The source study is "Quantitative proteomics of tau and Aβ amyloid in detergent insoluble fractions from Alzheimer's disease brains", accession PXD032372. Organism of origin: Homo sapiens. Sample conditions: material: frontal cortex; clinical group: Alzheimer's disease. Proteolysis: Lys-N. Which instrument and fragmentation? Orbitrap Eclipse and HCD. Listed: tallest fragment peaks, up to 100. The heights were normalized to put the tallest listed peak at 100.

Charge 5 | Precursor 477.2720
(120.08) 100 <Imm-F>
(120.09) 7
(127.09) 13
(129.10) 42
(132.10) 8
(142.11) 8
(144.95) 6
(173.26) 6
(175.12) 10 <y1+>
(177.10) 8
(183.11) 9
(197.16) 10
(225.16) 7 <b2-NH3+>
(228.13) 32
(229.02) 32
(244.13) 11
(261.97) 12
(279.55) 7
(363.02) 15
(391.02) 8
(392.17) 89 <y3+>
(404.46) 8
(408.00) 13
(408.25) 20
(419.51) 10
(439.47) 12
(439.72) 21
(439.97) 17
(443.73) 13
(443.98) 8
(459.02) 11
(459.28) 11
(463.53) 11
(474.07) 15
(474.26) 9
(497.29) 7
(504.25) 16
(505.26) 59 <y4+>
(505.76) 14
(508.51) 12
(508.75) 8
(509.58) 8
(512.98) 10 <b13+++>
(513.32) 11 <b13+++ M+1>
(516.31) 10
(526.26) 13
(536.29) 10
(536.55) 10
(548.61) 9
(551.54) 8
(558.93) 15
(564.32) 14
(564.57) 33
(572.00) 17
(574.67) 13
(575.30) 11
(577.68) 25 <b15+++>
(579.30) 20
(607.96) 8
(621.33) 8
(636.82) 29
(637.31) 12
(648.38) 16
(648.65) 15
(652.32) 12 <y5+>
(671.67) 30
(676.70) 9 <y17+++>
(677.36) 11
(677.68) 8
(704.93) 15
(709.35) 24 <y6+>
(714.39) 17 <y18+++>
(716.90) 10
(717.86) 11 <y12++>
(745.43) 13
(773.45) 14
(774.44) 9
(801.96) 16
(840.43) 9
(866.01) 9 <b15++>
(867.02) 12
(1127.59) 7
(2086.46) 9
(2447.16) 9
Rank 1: KLINRPIIVFRGEHGFIGC(cam)R
Match confidence: highly likely
Molecular formula: C108H176N34O25S; Monoisotopic mass: 2381.3267 Da; Precursor mass error: -1.3 ppm; Backbone bonds with an ion: 9 of 19; Taxon: Homo sapiens; Measured neutral mass: 2381.324 Da; Stretches of unproven order: K1-L2, N4-I8, V9-E13, G18-C19